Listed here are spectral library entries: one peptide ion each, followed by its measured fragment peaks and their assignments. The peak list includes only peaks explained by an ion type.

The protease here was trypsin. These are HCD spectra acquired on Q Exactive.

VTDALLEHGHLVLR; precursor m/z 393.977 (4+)
110.071 559 imm(H)
158.092 186 y1-NH3+
173.128 390 a2+
175.119 750 y1+
183.111 223 b2-H2O+
201.123 298 b2+
288.118 283 TDA internal
288.202 265 y2+
387.268 290 y3+
416.250 999 y7++
471.766 409 y8-H2O++
500.354 385 y4+
537.312 415 y9++
593.853 216 y10++
629.380 192 y11++
637.409 382 y5+
694.436 998 y6+
831.487 496 y7+
960.531 290 y8+
Certainty: secure

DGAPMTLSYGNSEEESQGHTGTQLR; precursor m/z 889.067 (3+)
110.071 275 imm(H)
173.055 852 b2+
175.119 484 y1+
201.105 848 PM-CO internal
229.100 753 PM internal
244.092 345 b3+
312.137 642 PMT-H2O internal
330.147 899 PMT internal
341.147 206 b4+
416.259 145 y3+
443.234 159 PMTL internal
574.328 651 y5+
668.310 128 b7-H2O+
675.381 842 y6+
779.864 168 y14++
812.443 243 y7+
828.372 141 y15-NH3++
856.387 166 y16-H2O++
865.390 654 y16++
865.888 779 y16++ M+1
869.458 644 y8+
937.917 181 y17-H2O++
946.922 701 y17++
981.426 274 y18-H2O++
990.437 947 y18++
997.522 234 y9+
1038.471 149 y19-NH3++
1046.981 212 y19++
1047.478 375 y19++ M+1
1084.545 999 y10+
1088.995 157 y20-NH3++
1097.504 552 y20++
1211.556 172 y22++
1213.581 346 y11+
1342.641 304 y12+
1558.694 138 y14+
Certainty: secure

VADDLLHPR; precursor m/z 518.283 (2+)
110.071 325 imm(H)
143.118 990 a2+
171.112 727 b2+
175.119 619 y1+
255.145 148 y2-NH3+
272.171 999 y2+
286.139 584 b3+
302.099 243 ADD internal
344.145 107 DDL internal
401.165 194 b4+
409.230 711 y3+
415.178 158 ADDL internal
433.226 106 y7++
468.748 136 y8++
522.314 640 y4+
635.398 613 y5+
764.391 85 b7+
865.455 953 y7+
936.487 653 y8+
Certainty: secure